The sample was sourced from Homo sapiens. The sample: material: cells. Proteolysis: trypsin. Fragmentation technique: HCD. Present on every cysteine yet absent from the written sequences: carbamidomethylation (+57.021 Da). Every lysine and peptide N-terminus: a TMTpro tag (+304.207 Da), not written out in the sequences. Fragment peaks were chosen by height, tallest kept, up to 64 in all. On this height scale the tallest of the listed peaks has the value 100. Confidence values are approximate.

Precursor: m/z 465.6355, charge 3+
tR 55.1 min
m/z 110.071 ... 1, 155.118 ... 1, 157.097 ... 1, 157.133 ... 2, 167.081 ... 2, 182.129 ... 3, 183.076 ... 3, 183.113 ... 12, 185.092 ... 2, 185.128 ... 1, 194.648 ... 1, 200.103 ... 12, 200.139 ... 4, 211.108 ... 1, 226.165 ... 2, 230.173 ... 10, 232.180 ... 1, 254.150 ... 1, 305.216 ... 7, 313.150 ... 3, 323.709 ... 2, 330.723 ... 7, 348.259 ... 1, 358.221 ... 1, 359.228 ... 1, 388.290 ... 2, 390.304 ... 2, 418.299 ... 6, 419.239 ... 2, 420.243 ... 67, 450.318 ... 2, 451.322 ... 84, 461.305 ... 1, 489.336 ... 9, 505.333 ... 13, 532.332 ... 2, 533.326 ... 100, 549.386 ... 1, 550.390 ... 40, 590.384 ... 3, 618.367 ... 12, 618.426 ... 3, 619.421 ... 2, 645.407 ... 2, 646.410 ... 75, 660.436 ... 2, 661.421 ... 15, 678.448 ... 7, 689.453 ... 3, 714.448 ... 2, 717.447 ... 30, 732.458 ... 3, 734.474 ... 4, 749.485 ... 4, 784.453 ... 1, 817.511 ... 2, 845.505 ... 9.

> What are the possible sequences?
DILAQVK
Probability: 99%
Competing matches: none

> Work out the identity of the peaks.
y1 +K 451.322 | y1^2 226.165 | y2 +V 550.390 | y3 +Q 678.448 | y4 +A 749.485 | b1 +D 420.243 | b2 +I 533.326 | b3 +L 646.410 | b4 +A 717.447 | b5 +Q 845.505 | y3-H2O 660.436 | y3-NH3 661.421 | y4-NH3 732.458 | a2 505.333 | a4 689.453 | a5 817.511 | int(LA-CO) 157.133 | int(LA) 185.128 | int(AQ) 200.103 | intact tag 305.216

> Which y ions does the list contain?
y1, y2, y3 and y4.